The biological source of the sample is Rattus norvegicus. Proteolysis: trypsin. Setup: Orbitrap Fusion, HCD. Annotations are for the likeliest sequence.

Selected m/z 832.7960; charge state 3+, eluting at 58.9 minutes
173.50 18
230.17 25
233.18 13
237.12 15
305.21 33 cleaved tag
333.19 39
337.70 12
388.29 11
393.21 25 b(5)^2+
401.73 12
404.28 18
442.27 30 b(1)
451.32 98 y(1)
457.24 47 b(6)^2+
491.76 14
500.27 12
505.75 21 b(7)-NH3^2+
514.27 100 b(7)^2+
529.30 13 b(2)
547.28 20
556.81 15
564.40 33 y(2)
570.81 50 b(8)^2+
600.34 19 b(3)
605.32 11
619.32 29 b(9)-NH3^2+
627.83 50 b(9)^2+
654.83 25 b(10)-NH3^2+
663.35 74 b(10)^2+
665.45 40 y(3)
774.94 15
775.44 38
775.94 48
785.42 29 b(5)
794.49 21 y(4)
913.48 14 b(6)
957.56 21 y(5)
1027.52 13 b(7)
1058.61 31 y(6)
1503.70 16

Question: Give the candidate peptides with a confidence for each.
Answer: [TMTpro]-HSAGQQNLNAITYETLK[TMTpro] (confidence 0.99)

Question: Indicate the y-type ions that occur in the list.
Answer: y1, y2, y3, y4, y5 and y6.

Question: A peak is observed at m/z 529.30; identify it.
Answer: The peak at m/z 529.30 is b(2): the first 2 residues (HS), charge 1+.

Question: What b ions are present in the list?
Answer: b1, b2, b3, b5, b6, b7, b8, b9 and b10.

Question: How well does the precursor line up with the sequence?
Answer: From the calculated m/z, 832.7949, an error of +1.3 ppm follows.